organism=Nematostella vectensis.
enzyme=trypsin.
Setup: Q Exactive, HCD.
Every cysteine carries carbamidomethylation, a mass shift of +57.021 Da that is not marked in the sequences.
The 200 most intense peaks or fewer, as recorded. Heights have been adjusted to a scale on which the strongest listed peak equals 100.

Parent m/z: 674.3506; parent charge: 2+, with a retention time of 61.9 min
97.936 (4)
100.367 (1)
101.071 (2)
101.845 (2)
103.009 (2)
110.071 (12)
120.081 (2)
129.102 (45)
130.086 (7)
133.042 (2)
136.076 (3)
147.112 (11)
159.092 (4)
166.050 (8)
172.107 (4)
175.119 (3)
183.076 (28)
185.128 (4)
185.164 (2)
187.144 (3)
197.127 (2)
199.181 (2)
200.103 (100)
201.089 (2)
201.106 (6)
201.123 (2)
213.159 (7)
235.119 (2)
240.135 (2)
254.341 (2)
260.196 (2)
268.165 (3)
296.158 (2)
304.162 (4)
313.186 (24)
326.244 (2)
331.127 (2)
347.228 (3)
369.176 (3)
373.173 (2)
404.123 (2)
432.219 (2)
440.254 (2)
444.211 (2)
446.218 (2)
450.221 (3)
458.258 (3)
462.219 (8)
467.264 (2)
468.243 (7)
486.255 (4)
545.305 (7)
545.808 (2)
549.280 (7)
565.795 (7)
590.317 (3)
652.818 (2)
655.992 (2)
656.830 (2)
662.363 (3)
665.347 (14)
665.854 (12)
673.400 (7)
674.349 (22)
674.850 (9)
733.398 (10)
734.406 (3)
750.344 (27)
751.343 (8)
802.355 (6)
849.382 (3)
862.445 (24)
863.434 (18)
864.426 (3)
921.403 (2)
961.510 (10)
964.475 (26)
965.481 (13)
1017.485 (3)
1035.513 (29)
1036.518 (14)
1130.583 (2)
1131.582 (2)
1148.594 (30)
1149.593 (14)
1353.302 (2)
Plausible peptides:
- AQLATICNESIK (confidence 0.99)
Mods: only the fixed ones; Chemical formula: C56H98N16O20S; Protein match: Calcium-transporting ATPase (NEMVEDRAFT_v1g160437, A7RM93); Order not fixed by the main ion series: A1-Q2, N8-E9
Identified fragments: 101.071 = immonium Q, 129.102 = y1-H2O, 130.086 = y1-NH3, 133.042 = immonium C(cam), 147.112 = y1, 172.107 = a2, 183.076 = b2-NH3, 185.128 = internal-LA, 200.103 = b2, 201.106 = b2+i, 201.123 = internal-SI, 260.196 = y2, 296.158 = b3-NH3, 313.186 = b3, 347.228 = y3, 404.123 = internal-CNE, 432.219 = y7^2, 444.211 = internal-NESI, 458.258 = y4-H2O, 467.264 = b5-H2O, 468.243 = b5-NH3, 565.795 = y10-H2O^2, 590.317 = y5, 665.347 = parent-H2O^2, 665.854 = parent-H2O^2+i, 674.349 = parent^2, 674.850 = parent^2+i, 750.344 = y6, 751.343 = y6+i, 863.434 = y7, 964.475 = y8, 965.481 = y8+i, 1035.513 = y9, 1036.518 = y9+i, 1130.583 = y10-H2O, 1131.582 = y10-H2O+i, 1148.594 = y10, 1149.593 = y10+i